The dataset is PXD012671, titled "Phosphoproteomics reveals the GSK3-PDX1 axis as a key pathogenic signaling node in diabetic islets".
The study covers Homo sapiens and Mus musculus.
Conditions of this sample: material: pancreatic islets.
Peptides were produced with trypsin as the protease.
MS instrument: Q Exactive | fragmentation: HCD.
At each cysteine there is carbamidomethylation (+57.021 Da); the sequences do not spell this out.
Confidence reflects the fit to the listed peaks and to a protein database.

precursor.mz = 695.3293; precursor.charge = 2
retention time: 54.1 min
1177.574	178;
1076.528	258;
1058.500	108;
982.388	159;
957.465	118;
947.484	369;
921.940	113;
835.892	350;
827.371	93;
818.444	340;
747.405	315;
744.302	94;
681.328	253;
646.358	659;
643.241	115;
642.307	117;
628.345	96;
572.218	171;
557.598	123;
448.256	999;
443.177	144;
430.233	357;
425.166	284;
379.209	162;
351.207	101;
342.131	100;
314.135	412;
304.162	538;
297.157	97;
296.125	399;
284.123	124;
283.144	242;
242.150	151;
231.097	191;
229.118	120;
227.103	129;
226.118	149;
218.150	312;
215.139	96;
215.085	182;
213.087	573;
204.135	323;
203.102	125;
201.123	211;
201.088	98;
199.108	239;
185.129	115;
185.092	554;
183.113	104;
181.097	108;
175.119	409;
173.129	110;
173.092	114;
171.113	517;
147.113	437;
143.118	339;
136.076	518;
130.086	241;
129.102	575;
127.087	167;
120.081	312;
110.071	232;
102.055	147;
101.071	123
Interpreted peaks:
ion	m/z
y1 +K	147.113
y2 +G	204.135
y3 +F	351.207
y4 +P	448.256
y6 +PT	646.358
y7 +T	747.405
y8 +A	818.444
y9 +E	947.484
y10 +E	1076.528
y11 +T	1177.574
b2 +DP	213.087
b3 +T	314.135
b4 +E	443.177
b5 +E	572.218
b7 +AT	744.302
y1-H2O	129.102
y1-NH3	130.086
y6-H2O	628.345
b3-H2O	296.125
b4-H2O	425.166
a2	185.092
internal PT-CO	171.113
internal AT	173.092
internal PT-H2O	181.097
internal PT	199.108
internal EA	201.088
internal TE-CO	203.102
internal TE	231.097
imm(E)	102.055
imm(F)	120.081
Potential peptides:
* DPTEEATPTPFGK | confident
Modifications: none
Elemental formula: C61H92N14O23
Precursor error: -1.4 ppm
Explained intensity: 59%
Bond coverage: 10 of 12
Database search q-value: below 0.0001
Protein: Rab3 GTPase-activating protein non-catalytic subunit (RAB3GAP2, Q9H2M9)
Protein positions: 1236-1248
Organism: Homo sapiens
Neutral mass: 1388.644 Da